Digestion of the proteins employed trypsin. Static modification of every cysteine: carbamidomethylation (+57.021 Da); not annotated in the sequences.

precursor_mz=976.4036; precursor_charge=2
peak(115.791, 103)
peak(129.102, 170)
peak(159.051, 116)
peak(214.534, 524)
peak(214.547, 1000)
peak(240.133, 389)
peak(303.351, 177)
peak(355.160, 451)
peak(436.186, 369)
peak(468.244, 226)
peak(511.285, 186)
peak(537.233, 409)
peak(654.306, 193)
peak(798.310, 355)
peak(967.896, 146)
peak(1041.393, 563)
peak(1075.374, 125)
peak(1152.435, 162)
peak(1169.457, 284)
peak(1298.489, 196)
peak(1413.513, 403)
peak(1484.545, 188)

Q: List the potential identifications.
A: {"[-17.0265]-QKDLAEENNECTTCEK": 0.99}

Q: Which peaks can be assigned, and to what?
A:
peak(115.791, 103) ?
peak(129.102, 170) y(1)-H2O
peak(159.051, 116) ?
peak(214.534, 524) ?
peak(214.547, 1000) ?
peak(240.133, 389) b(2)
peak(303.351, 177) ?
peak(355.160, 451) b(3)
peak(436.186, 369) y(3)
peak(468.244, 226) b(4)
peak(511.285, 186) ?
peak(537.233, 409) y(4)
peak(654.306, 193) ?
peak(798.310, 355) y(6)
peak(967.896, 146) precursor-NH3++
peak(1041.393, 563) y(8)
peak(1075.374, 125) ?
peak(1152.435, 162) ?
peak(1169.457, 284) ?
peak(1298.489, 196) ?
peak(1413.513, 403) y(11)
peak(1484.545, 188) y(12)

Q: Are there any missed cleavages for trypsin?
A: Uncut after K2; total 1.